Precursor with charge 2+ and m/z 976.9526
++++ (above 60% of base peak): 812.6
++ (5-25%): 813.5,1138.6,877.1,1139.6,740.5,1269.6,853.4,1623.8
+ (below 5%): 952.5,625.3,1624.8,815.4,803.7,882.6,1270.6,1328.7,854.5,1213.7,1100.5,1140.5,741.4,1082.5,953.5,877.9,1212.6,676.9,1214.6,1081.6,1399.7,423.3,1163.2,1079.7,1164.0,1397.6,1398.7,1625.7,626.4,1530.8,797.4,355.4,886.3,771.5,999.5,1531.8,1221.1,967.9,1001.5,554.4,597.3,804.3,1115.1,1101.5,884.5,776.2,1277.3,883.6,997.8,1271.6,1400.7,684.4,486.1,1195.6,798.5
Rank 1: SLEPEQMGEVLDAMFEK (prob. 0.99)
Mods: none
Elemental formula: C84H133N19O30S2
Monoisotopic mass: 1951.8907 Da
Mass error: -0.0 ppm
Share of listed intensity explained: 72%
Bonds covered: 11 of 16
Order not shown by the fragments: S1-L2, P4-Q6, F15-K17
Explained peaks:
ion	m/z
y3	423.3
y5	625.3
y5 M+1	626.4
y6	740.5
y6 M+1	741.4
y14^2	812.6
b7	815.4
y7	853.4
y15^2	877.1
y8	952.5
y8 M+1	953.5
b9	1001.5
y9	1081.6
b10-18	1082.5
b10	1100.5
b10 M+1	1101.5
y10	1138.6
y10 M+1	1139.6
b11	1213.7
b11 M+1	1214.6
y11	1269.6
y11 M+1	1270.6
b12	1328.7
b13	1399.7
b13 M+1	1400.7
y14	1623.8
y14 M+1	1624.8

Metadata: Source organism: Magallana gigas. The sample: material: gill mitochondria; extract: phosphoprotein-enriched mitochondrial proteins. The digest was prepared with trypsin. Fragmentation by CID. Low-resolution MS/MS; allow 0.5 m/z on fragment masses.